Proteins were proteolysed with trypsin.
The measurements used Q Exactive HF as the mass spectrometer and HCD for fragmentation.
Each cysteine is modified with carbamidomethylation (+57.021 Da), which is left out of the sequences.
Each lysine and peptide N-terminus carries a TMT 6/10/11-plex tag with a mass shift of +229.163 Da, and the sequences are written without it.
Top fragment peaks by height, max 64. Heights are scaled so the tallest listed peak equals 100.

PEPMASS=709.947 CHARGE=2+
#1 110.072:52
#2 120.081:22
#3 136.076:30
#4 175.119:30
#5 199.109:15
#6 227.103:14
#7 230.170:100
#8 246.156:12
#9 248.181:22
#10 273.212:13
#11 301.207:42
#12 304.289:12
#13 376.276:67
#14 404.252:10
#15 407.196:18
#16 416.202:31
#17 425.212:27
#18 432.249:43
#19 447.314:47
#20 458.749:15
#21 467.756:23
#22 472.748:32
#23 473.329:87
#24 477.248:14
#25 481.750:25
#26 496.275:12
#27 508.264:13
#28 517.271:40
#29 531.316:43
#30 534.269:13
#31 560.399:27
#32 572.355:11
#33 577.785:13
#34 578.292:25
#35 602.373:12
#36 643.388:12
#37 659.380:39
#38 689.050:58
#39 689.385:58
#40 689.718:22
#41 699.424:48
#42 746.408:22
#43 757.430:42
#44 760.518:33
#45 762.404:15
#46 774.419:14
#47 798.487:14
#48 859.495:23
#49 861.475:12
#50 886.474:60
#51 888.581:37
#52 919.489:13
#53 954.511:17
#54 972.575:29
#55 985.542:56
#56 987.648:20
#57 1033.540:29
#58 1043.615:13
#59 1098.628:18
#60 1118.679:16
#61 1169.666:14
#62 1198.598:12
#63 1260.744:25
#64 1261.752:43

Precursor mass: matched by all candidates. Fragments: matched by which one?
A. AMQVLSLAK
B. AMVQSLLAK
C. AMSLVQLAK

B; AMVQSLLAK. Tally of matched b and y ions: 12 for A, 15 for B and 10 for C.

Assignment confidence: near certain, 99%
Explained peaks:
230.170  whole tag
376.276  y1
447.314  y2
432.249  b2
531.316  b3
301.207  b1
659.380  b4
888.581  y6
760.518  y5
972.575  b7
560.399  y3
859.495  b6
746.408  b5
987.648  y7
1118.679  y8
273.212  a1
1043.615  b8
404.252  a2